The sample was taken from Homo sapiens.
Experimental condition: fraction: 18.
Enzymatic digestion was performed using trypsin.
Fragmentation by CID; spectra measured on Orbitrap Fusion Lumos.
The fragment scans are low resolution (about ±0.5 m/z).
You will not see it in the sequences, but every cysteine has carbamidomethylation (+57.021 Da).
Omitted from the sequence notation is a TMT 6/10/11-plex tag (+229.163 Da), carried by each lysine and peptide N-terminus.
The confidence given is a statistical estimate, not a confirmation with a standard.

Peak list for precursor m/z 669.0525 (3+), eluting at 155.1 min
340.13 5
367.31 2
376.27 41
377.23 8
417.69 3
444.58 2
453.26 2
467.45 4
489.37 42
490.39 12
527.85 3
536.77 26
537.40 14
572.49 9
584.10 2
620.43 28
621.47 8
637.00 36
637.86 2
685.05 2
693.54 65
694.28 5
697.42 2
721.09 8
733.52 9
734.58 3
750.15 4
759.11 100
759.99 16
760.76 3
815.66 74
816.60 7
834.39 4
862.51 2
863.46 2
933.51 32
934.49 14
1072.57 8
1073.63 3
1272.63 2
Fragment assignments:
y1+: 376.27
y2+: 489.37
y3+: 620.43
y4+: 733.52
y4++: 367.31
y5+: 862.51
y7+: 1072.57
y7++: 536.77
b5+: 834.39
b6+: 933.51
b6++: 467.45
b8++: 572.49
b9+: 1272.63
b9++: 637.00
b10++: 693.54
b11++: 759.11
b12++: 815.66
y7-H2O++: 527.85
b11-H2O++: 750.15
y1+ 13C: 377.23
y2+ 13C: 490.39
y3+ 13C: 621.47
y4+ 13C: 734.58
b6+ 13C: 934.49
y7+ 13C: 1073.63
Candidate sequences:
#1 LDEGW[+3.9949]VPLEIMIK (85%)
Mods: oxidation to kynurenine on W5; Molecular formula: C87[13C]8H155N17[15N]2O25S; Theoretical neutral mass: 2004.1371 Da; Intensity explained: 88%; Measured neutral mass: 2004.136 Da; Residues whose order the peaks leave open: L1-W5, P7-L8